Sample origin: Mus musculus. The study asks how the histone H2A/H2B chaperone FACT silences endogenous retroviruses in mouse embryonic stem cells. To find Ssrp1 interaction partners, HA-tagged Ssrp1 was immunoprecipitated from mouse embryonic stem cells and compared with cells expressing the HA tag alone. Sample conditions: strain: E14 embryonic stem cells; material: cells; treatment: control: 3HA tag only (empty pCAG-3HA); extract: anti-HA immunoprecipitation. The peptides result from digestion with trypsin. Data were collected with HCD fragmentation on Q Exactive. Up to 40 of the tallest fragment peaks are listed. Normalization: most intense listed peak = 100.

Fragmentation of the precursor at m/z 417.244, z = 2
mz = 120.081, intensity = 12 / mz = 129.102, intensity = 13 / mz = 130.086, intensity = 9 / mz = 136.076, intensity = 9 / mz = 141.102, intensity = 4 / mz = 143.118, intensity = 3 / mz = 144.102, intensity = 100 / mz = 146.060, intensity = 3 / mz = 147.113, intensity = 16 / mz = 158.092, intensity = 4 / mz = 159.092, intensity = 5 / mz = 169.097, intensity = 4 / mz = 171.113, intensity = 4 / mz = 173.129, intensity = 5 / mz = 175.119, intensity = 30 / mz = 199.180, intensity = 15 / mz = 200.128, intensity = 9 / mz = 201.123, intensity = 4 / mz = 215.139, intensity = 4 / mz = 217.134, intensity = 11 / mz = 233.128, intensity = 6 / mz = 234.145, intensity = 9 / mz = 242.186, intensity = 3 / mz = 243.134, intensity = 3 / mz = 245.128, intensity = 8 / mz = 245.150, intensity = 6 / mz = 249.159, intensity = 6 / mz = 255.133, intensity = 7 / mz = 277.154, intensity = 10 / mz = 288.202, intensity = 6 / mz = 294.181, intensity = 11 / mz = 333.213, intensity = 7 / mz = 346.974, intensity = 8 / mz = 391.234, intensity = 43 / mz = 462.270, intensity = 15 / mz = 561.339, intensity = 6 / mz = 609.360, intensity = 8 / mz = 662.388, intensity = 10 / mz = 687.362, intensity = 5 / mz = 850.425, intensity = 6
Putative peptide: [Gln->pyro-Glu]-QLYLSVK
Match confidence: 0.90
Mods: cyclisation to pyroglutamate on the N-terminus; Molecular formula: C40H64N8O11; Calculated monoisotopic mass: 832.4695 Da; Intensity explained: 16%; Bonds covered: 3 of 6; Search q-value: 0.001; Source protein: Histone-lysine N-methyltransferase EHMT2 (Ehmt2, Q9Z148); Location: 706-712; Protein's organism: Mus musculus
Peak identities: y1-H2O+ 129.102, y1-NH3+ 130.086, Y immonium 136.076, y1+ 147.113, y4-NH3++ 215.139, y3+ 333.213, y5+ 609.360, b6+ 687.362